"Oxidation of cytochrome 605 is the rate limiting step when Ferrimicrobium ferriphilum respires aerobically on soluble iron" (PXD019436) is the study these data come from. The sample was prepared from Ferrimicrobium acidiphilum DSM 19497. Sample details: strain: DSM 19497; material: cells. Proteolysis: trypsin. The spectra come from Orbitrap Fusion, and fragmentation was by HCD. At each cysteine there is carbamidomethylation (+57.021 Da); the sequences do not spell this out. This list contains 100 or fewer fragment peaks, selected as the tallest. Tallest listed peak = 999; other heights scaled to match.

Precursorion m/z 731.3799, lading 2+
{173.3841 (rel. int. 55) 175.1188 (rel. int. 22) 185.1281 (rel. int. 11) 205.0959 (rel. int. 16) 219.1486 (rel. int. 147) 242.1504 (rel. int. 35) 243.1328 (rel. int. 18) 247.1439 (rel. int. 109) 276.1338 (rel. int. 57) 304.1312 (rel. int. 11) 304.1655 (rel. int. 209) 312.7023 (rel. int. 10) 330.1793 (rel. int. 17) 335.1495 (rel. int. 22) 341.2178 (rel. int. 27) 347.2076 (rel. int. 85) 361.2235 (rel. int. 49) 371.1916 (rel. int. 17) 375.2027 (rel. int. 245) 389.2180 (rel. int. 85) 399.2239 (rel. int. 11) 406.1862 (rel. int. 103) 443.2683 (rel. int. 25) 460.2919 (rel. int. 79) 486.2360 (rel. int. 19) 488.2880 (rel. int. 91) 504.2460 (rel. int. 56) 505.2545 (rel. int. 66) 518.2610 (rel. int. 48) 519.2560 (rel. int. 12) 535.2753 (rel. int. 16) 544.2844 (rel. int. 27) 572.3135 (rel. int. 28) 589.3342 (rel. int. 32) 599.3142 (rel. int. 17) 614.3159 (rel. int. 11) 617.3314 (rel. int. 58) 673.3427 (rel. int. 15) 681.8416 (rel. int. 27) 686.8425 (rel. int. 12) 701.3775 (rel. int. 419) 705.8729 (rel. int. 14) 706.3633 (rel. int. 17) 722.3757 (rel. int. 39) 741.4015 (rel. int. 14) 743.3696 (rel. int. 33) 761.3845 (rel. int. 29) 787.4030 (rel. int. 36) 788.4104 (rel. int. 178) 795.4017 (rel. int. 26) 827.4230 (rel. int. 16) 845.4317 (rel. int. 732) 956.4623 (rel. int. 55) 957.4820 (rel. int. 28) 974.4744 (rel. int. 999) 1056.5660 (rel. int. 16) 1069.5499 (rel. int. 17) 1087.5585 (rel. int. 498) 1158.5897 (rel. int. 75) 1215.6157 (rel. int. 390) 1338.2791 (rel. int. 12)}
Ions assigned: y1 +R 175.1188, y2 +C 335.1495, y3 +A 406.1862, y4 +V 505.2545, y6 +PV 701.3775, y7 +S 788.4104, y8 +G 845.4317, y9 +E 974.4744, y10 +I 1087.5585, y10²⁺ 544.2844, y11 +A 1158.5897, y12 +G 1215.6157, y13²⁺ +F 681.8416, b2 +VF 247.1439, b3 +G 304.1655, b4 +A 375.2027, b5 +I 488.2880, b6 +E 617.3314, b8 +GS 761.3845, b11 +PVV 1056.5660, y8-H2O 827.4230, y9-H2O 956.4623, y10-H2O 1069.5499, y10-H2O²⁺ 535.2753, b6-H2O 599.3142, b8-H2O 743.3696, a2 219.1486, a4 347.2076, a5 460.2919, a6 589.3342, p-H2O²⁺ 722.3757, int AI 185.1281, int FG 205.0959, int GAI 242.1504, int IE 243.1328, int FGA 276.1338, int GAIE 371.1916, int FGAI 389.2180
Assignment: VFGAIEGSPVVACR 99%
Modified residues: only the fixed ones
Calculated monoisotopic mass: 1460.7446 Da
Bonds covered: 12 of 13
From protein: ADP-dependent (S)-NAD(P)H-hydrate dehydratase (nnr, A0A0D8FWW0)
Observed mass: 1460.745 Da
Order not fixed by the main ion series: P9-V10